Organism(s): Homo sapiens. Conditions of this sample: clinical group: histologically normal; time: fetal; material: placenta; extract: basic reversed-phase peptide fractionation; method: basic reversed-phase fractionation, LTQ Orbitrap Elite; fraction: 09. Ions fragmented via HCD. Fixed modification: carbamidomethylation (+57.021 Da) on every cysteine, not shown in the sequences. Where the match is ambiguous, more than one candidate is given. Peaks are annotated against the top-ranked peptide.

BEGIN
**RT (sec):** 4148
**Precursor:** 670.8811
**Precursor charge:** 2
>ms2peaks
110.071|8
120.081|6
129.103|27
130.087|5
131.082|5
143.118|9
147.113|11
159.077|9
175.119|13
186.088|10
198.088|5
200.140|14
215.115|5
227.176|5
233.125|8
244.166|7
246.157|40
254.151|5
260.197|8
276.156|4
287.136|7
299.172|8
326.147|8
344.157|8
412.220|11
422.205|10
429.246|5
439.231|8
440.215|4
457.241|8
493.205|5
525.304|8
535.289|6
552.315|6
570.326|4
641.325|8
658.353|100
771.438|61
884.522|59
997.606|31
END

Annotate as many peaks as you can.
| m/z | ion |
|---|---|
| 175.12 | y1 +R |
| 246.16 | y2 +A |
| 658.35 | y6 |
| 771.44 | y7 +L |
| 884.52 | y8 +L |
| 997.61 | y9 +L |
| 159.08 | b2 +GT |
| 344.16 | b4 +GQ |
| 457.24 | b5 +L |
| 570.33 | b6 +L |
| 641.33 | y6-NH3 |
| 198.09 | b3-H2O |
| 326.15 | b4-H2O |
| 439.23 | b5-H2O |
| 440.22 | b5-NH3 |
| 552.32 | b6-H2O |
| 131.08 | a2 |
| 429.25 | a5 |
| 186.09 | int GQ |
| 227.18 | int LL |
| 287.14 | int TGQ |
| 299.17 | int GQL |

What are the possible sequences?
GTGQLLLPLSDAR (99%)

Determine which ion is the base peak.
The identity of the m/z 658.353 peak is y6: the last 6 residues (PLSDAR), charge 1+.

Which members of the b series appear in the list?
b2, b4, b5 and b6.

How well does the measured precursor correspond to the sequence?
Theoretical m/z = 670.8803, thus error = +1.3 ppm.

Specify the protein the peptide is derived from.
Plectin (PLEC, Q15149), residues 4006 to 4018.